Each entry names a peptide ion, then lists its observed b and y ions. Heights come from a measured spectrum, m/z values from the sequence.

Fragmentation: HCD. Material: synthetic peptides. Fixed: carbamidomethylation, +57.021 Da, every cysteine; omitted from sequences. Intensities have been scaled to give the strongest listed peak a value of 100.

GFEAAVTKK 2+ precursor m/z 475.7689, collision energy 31
```text
147.113: 19 y1
205.097: 71 b2
275.208: 18 y2
334.140: 24 b3
373.724: 9 y7++
376.255: 35 y3
405.177: 7 b4
447.258: 9 y8++
475.324: 24 y4
546.361: 47 y5
575.282: 2 b6
617.398: 92 y6
746.441: 100 y7
```

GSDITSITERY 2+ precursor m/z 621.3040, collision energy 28
```text
145.061: 3 b2
182.081: 6 y1
260.088: 28 b3
338.182: 4 y2
373.172: 9 b4
435.222: 1 y7++
467.225: 6 y3
474.219: 10 b5
491.764: 1 y8++
530.767: 1 b10++
561.251: 3 b6
568.273: 30 y4
674.336: 1 b7
681.357: 19 y5
768.389: 53 y6
775.383: 1 b8
869.436: 100 y7
982.520: 8 y8
1060.527: 2 b10
1097.547: 5 y9
```

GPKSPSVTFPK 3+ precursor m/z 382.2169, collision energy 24
```text
147.113: 6 y1
155.081: 4 b2
196.121: 1 y3++
234.134: 8 b5++
244.166: 66 y2
246.644: 15 y4++
277.650: 14 b6++
283.176: 6 b3
296.179: 8 y5++
327.184: 5 b7++
370.208: 21 b4
377.708: 6 b8++
388.221: 2 y7++
391.234: 27 y3
467.261: 3 b5
492.282: 100 y4
495.785: 6 y9++
499.769: 1 b10++
544.311: 1 y10++
554.293: 57 b6
591.350: 34 y5
653.362: 13 b7
678.382: 7 y6
754.409: 1 b8
```

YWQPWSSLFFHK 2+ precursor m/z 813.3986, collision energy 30
```text
147.113: 3 y1
284.172: 9 y2
350.150: 66 b2
431.240: 9 y3
478.208: 14 b3
574.798: 3 y9++
578.309: 10 y4
691.393: 5 y5
778.425: 11 y6
865.457: 21 y7
1051.536: 10 y8
1148.589: 100 y9
```

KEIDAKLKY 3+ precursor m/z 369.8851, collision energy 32
```text
182.081: 78 y1
258.145: 22 b2
276.181: 24 y4++
310.176: 100 y2
311.700: 75 y5++
343.198: 2 b6++
369.213: 9 y6++
371.229: 17 b3
399.740: 4 b7++
423.260: 77 y3
425.755: 5 y7++
486.256: 41 b4
551.355: 45 y4
557.293: 10 b5
622.392: 12 y5
685.388: 4 b6
737.419: 31 y6
798.472: 6 b7
850.503: 2 y7
```

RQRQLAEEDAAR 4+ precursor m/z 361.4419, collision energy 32
```text
175.119: 81 y1
221.138: 19 b3++
246.156: 100 y2
285.167: 64 b2
317.193: 90 y3
341.709: 43 b5++
377.228: 62 b6++
432.220: 51 y4
441.268: 14 b3
441.749: 95 b7++
506.270: 26 b8++
561.263: 9 y5
563.784: 32 b9++
682.411: 5 b5
```

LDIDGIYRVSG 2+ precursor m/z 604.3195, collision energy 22
```text
163.071: 27 y2
229.118: 74 b2
262.140: 11 y3
342.202: 25 b3
376.208: 1 y7++
418.241: 23 y4
433.722: 1 y8++
457.229: 41 b4
473.753: 25 b8++
490.264: 53 y9++
514.251: 23 b5
523.287: 27 b9++
547.777: 2 y10++
566.803: 37 b10++
581.304: 100 y5
627.335: 23 b6
694.388: 14 y6
751.410: 62 y7
790.398: 4 b7
866.437: 77 y8
946.499: 11 b8
979.521: 33 y9
1045.568: 16 b9
1094.548: 14 y10
```

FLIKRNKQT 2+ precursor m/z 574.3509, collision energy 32
```text
261.160: 63 b2
444.275: 34 y7++
450.793: 50 b7++
500.817: 39 y8++
514.822: 77 b8++
646.363: 23 y5
774.458: 59 y6
887.542: 100 y7
900.578: 49 b7
```

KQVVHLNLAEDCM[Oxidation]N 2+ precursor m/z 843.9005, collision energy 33
```text
133.061: 43 y1
257.161: 21 b2
280.096: 100 y2
356.229: 42 b3
410.245: 57 b7++
440.127: 37 y3
455.298: 28 b4
466.787: 32 b8++
502.306: 23 b9++
555.154: 9 y4
566.827: 14 b10++
592.357: 59 b5
624.341: 17 b11++
705.441: 49 b6
819.484: 33 b7
```

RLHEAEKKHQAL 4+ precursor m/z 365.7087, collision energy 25
```text
132.102: 51 y1
203.139: 10 y2
204.129: 35 b3++
268.651: 33 b4++
270.192: 23 b2
304.169: 22 b5++
331.526: 12 b8+++
362.727: 7 y6++
368.690: 18 b6++
377.212: 12 b9+++
407.251: 33 b3
419.899: 20 b10+++
443.578: 100 b11+++
462.767: 16 y8++
468.257: 8 y4
496.785: 4 b8++
527.288: 25 y9++
536.294: 14 b4
565.315: 5 b9++
736.374: 10 b6
```